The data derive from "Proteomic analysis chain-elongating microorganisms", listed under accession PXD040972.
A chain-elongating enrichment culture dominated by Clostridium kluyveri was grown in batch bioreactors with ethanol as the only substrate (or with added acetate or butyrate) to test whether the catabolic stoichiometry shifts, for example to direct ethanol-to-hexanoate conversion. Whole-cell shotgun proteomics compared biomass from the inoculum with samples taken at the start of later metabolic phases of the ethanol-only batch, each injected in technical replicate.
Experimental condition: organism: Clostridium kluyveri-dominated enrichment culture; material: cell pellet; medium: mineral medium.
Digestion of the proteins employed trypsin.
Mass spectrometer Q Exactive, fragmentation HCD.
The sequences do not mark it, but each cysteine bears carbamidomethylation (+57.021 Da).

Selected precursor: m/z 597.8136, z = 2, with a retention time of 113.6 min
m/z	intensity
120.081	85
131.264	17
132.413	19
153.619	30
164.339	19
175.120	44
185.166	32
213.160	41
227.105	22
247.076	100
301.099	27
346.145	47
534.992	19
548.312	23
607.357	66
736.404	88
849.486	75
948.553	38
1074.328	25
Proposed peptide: MDVLEAIFTR
Estimated probability: 0.99
Next best: none
Modified residues: none | Calculated mass: 1193.6114 Da | Mass error: +1.0 ppm | Explained intensity: 75% | Bond coverage: 5 of 9
Fragment assignments:
mz,ion
175.120,y1+
607.357,y5+
736.404,y6+
849.486,y7+
948.553,y8+
247.076,b2+
346.145,b3+
185.166,int(VL-CO)
213.160,int(VL)
120.081,imm(F)